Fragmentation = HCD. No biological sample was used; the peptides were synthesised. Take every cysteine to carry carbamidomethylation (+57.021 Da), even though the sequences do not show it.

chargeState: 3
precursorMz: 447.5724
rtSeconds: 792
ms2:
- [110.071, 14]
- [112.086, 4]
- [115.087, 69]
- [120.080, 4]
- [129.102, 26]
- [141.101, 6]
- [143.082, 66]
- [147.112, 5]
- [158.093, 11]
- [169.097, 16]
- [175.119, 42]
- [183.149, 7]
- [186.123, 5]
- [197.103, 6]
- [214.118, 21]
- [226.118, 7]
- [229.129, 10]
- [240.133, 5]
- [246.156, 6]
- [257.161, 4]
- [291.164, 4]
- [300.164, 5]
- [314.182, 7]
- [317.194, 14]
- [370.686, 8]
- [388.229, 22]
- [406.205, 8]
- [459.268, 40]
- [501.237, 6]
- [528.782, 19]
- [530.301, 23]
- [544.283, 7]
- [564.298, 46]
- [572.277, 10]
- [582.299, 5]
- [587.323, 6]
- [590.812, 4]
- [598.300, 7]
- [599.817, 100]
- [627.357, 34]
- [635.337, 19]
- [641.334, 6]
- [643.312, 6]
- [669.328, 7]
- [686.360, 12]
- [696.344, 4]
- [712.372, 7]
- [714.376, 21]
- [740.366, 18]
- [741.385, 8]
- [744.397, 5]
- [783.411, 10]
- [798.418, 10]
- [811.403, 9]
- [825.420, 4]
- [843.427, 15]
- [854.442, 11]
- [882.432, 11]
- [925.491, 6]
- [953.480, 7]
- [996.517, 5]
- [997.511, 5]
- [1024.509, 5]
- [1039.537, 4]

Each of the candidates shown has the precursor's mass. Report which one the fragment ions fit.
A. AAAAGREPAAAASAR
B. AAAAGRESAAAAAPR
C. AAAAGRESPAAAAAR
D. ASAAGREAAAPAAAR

Answer: C

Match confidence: confident
Annotation: 112.086 immonium R-NH3; 115.087 a2; 141.101 internal PA-CO; 143.082 b2; 158.093 y1-NH3; 169.097 internal PA; 175.119 y1; 186.123 a3; 214.118 b3; 229.129 y2-NH3; 240.133 internal PAA; 246.156 y2; 300.164 y3-NH3; 314.182 y7^2; 317.194 y3; 388.229 y4; 406.205 b9^2; 459.268 y5; 528.782 y11^2; 530.301 y6; 564.298 y12^2; 590.812 y13-H2O^2; 599.817 y13^2; 627.357 y7; 635.337 y14^2; 696.344 b8-H2O; 783.411 a9; 811.403 b9; 825.420 y9-H2O; 843.427 y9; 854.442 a10; 882.432 b10; 953.480 b11; 996.517 a12; 997.511 a12 M+1; 1024.509 b12; 1039.537 y11-NH3